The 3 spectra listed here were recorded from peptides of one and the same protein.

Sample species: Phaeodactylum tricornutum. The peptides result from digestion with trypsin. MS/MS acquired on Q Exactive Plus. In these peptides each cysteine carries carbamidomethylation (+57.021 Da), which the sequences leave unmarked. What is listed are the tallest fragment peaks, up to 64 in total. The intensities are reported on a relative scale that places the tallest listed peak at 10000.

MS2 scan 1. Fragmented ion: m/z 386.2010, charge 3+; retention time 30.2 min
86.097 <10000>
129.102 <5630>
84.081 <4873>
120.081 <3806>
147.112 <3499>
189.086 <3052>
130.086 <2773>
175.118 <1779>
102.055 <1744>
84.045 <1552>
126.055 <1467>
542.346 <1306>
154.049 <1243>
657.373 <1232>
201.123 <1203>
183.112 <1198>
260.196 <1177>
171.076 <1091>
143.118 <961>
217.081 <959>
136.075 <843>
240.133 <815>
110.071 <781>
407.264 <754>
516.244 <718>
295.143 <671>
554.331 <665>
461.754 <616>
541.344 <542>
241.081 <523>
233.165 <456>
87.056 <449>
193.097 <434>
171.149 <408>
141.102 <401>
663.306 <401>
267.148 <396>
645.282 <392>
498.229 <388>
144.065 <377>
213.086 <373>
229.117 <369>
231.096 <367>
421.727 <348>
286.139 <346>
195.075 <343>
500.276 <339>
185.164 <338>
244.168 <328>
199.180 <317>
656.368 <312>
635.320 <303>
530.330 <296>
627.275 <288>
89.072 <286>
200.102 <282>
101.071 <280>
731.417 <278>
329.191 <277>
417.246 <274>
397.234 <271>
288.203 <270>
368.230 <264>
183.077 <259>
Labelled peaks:
147.112 → y1 +K
260.196 → y2 +I
407.264 → y3 +F
554.331 → y4 +F
217.081 → b2 +SE
129.102 → y1-H2O
130.086 → y1-NH3
397.234 → y6-H2O++
461.754 → y7-H2O++
189.086 → a2
84.045 → immonium E-H2O
84.081 → immonium K-NH3
86.097 → immonium L/I
102.055 → immonium E
120.081 → immonium F
Proposed peptide: SEEEKFFIK
Match confidence: firm, 99%
Other candidates: nothing close

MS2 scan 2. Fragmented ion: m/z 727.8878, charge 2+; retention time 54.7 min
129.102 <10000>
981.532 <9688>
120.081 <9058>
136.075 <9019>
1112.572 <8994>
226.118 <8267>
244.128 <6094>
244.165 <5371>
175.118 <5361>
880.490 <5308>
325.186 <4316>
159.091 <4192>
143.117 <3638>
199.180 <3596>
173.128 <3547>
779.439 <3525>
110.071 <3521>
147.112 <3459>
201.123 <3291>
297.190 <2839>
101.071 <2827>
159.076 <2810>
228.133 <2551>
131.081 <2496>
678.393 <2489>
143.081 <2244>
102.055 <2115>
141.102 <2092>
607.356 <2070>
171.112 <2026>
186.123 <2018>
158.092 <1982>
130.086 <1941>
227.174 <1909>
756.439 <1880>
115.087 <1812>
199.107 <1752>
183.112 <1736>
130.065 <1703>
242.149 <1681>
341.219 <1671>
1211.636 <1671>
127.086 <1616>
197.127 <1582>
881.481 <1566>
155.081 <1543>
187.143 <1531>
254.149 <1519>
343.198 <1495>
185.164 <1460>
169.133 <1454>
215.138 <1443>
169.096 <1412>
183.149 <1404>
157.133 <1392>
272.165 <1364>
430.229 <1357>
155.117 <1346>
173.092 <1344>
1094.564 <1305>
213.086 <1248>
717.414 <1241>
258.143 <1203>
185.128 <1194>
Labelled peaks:
175.118 → y1 +R
607.356 → y5
678.393 → y6 +A
779.439 → y7 +T
880.490 → y8 +T
981.532 → y9 +T
1112.572 → y10 +M
1211.636 → y11 +V
143.081 → b2 +AA
244.128 → b3 +T
343.198 → b4 +V
158.092 → y1-NH3
1094.564 → y10-H2O
226.118 → b3-H2O
325.186 → b4-H2O
115.087 → a2
120.081 → immonium F
Proposed peptide: AATVMTTTAATLFR
Match confidence: firm, 99%
Other candidates: nothing close

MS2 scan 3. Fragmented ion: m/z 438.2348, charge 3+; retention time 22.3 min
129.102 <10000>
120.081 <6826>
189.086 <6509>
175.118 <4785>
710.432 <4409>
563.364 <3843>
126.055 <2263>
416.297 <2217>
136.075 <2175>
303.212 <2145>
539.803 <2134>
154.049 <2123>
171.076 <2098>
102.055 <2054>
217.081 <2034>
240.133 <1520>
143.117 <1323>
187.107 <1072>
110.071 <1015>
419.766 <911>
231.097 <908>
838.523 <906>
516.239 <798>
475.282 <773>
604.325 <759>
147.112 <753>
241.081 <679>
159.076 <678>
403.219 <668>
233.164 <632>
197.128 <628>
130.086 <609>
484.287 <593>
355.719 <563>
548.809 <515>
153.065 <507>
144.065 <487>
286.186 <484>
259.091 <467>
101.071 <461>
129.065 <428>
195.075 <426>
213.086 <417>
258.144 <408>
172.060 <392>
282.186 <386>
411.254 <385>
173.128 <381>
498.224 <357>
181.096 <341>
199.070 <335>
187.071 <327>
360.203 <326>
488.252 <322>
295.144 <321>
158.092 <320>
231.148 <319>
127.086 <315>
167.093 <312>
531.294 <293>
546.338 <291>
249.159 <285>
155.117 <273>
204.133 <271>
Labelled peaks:
175.118 → y1 +R
303.212 → y2 +K
416.297 → y3 +I
563.364 → y4 +F
282.186 → y4++
710.432 → y5 +F
355.719 → y5++
838.523 → y6 +K
419.766 → y6++
484.287 → y7++ +E
548.809 → y8++ +E
217.081 → b2 +SE
158.092 → y1-NH3
286.186 → y2-NH3
546.338 → y4-NH3
411.254 → y6-NH3++
475.282 → y7-H2O++
539.803 → y8-H2O++
604.325 → y9-H2O++
199.070 → b2-H2O
189.086 → a2
231.097 → internal EE-CO
240.133 → internal EK-H2O
241.081 → internal EE-H2O
258.144 → internal EK
259.091 → internal EE
295.144 → internal FF
102.055 → immonium E
120.081 → immonium F
Proposed peptide: SEEEKFFIKR
Match confidence: firm, 99%
Other candidates: nothing close

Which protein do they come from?
Cyclic nucleotide-binding domain-containing protein (PTTT1_LOCUS46692, A0A8J9SDY8).

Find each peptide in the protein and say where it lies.
SEEEKFFIK (10-18), SEEEKFFIKR (10-19), AATVMTTTAATLFR (102-115).

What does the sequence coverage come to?
The peptides cover 24 of the 261 residues, i.e. 9%.